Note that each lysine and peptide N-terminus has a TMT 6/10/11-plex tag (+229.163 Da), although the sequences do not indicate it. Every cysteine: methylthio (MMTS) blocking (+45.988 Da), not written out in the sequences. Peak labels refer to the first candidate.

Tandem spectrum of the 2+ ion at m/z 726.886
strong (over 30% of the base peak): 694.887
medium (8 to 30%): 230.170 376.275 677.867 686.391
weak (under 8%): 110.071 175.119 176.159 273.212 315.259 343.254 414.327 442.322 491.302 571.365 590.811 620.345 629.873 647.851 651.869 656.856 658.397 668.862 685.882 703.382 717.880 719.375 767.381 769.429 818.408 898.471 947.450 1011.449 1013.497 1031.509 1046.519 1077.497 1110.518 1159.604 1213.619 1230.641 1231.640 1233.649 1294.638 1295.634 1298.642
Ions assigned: 376.275: y(1), 491.302: y(2), 620.345: y(3), 767.381: y(4), 1011.449: y(6), 1110.518: y(7), 343.254: b(1), 442.322: b(2), 571.365: b(3), 686.391: b(4), 1077.497: b(7), 703.382: y(4)-64, 818.408: y(5)-64, 947.450: y(6)-64, 1046.519: y(7)-64, 769.429: b(5)-64, 898.471: b(6)-64, 1013.497: b(7)-64, 315.259: a(1), 414.327: a(2), 658.397: a(4), 694.887: parent-64^2+, 717.880: parent-18^2+, 230.170: whole tag
ID: LVEDM[Oxidation]EN[Deamidated]K
Estimated probability: 0.99
Modifications: oxidation on M5 and deamidation on N7
Formula: C56[13C]8H107N11[15N]2O22S
Calculated monoisotopic mass: 1451.7583 Da
Backbone bonds with an ion: 7 of 7
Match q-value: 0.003
Source protein: F-actin-capping protein subunit beta (Capzb, P47757)
Position in protein: 216-223
Precursor neutral mass: 1451.757 Da
Order not fixed by the main ion series: none

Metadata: The sample originates from Mus musculus. Conditions of this sample: strain: C57BL/6J; material: quadriceps muscle; extract: TiO2 phosphopeptide enrichment (acetyl-lysine flow-through); sex: female; mixed groups: young, aged, aged + Corylin, pooled reference. Enzyme: trypsin. The data come from Orbitrap Fusion Lumos.